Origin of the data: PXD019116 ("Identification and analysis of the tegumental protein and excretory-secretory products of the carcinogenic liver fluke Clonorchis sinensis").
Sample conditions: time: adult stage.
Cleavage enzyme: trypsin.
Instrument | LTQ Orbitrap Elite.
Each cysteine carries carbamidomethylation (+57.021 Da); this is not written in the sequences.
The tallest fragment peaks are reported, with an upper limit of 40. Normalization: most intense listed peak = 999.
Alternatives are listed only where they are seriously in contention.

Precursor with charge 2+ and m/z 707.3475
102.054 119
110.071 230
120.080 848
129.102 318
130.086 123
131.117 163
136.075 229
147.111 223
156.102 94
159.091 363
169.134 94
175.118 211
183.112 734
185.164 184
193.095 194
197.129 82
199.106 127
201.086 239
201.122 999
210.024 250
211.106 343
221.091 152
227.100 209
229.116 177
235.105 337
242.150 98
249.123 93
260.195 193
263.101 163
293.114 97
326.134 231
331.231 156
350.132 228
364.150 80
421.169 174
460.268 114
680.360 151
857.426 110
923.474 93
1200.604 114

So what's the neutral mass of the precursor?
Neutral mass: 1412.680 Da; formula: (m/z − 1.00728) × 2.

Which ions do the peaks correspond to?
y1 147.111; y2 260.195; y3 331.231; y4 460.268; y6 680.360; y9 923.474; b2 229.116; y1-H2O 129.102; y1-NH3 130.086; b2-H2O 211.106; b3-H2O 326.134; a1 102.054; a2 201.122; int GY-CO 193.095; int EA 201.086; int GY 221.091; int DF-CO 235.105; int DF 263.101; int GYE 350.132; int YEA 364.150; int GYEA 421.169; imm F 120.080; imm Y 136.075

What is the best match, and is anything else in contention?
* EVDFGSVGYEAIK: almost certain

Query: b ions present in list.
b2.

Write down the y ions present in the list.
y1, y2, y3, y4, y6 and y9.